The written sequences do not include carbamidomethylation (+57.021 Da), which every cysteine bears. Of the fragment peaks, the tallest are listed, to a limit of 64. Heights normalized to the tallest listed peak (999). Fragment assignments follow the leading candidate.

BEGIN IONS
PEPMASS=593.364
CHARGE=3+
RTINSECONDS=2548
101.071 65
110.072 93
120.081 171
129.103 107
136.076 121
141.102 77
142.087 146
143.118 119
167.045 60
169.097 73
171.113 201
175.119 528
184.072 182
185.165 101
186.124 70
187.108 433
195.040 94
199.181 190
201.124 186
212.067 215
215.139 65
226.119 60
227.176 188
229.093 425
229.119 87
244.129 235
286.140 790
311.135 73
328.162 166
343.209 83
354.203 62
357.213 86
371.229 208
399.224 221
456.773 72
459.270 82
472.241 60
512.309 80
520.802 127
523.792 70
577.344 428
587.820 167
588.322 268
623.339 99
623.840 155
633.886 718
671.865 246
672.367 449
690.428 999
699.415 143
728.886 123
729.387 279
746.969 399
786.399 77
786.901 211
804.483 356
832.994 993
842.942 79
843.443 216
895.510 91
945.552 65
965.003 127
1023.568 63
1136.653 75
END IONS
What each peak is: 175.119 (y1); 699.415 (y6); 456.773 (y8^2); 520.802 (y9^2); 577.344 (y10^2); 633.886 (y11^2); 690.428 (y12^2); 746.969 (y13^2); 804.483 (y14^2); 832.994 (y15^2); 171.113 (b2); 286.140 (b3); 399.224 (b4); 512.309 (b5); 895.510 (y8-NH3); 1023.568 (y9-NH3); 1136.653 (y10-NH3); 143.118 (a2); 371.229 (a4); 199.181 (int. IL-CO); 201.124 (int. DI-CO); 227.176 (int. IL); 229.119 (int. DI); 101.071 (imm(Q))
Peptide call: IGDILLLQGRPSQVIR
Certainty: 99%
Not ruled out: none close
Modifications: none
Calculated monoisotopic mass: 1777.0574 Da
Intensity explained: 55%
Bond coverage: 10 of 15
Neutral mass: 1777.070 Da
Residues whose order the peaks leave open: G9-R10, P11-I15

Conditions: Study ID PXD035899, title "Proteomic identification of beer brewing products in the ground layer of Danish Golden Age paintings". Protein digestion was performed with trypsin. Fragmentation: HCD; instrument: Q Exactive HF.